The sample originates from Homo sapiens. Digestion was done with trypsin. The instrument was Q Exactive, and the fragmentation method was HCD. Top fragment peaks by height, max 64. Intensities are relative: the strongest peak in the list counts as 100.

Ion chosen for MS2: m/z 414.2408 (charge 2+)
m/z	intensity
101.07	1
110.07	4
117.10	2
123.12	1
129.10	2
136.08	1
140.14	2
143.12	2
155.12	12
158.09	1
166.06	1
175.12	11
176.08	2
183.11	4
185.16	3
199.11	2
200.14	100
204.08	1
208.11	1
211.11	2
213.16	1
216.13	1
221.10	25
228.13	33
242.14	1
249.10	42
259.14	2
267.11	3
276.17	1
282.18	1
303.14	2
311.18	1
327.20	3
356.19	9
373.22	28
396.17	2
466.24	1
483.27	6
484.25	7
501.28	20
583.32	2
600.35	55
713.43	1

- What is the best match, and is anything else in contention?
  - [Carbamidomethyl]-GLVQPTR (85%)

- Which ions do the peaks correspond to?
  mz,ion
101.07,immonium Q
158.09,y1-NH3
175.12,y1
185.16,LV-CO internal
199.11,PT internal
200.14,a2
213.16,LV internal
228.13,b2
242.14,y4-H2O^2
259.14,y2-NH3
276.17,y2
327.20,b3
356.19,y3-NH3
373.22,y3
483.27,y4-H2O
484.25,y4-NH3
501.28,y4
583.32,y5-NH3
600.35,y5
713.43,y6

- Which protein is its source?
  Glutathione S-transferase class-mu 26 kDa isozyme (P08515, Schistosoma japonicum), residues 12 to 18.

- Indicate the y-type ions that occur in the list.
  y1, y2, y3, y4, y5 and y6.

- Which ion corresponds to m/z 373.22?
  Ion y3 is the peak at m/z 373.22: the last 3 residues (PTR), charge 1+.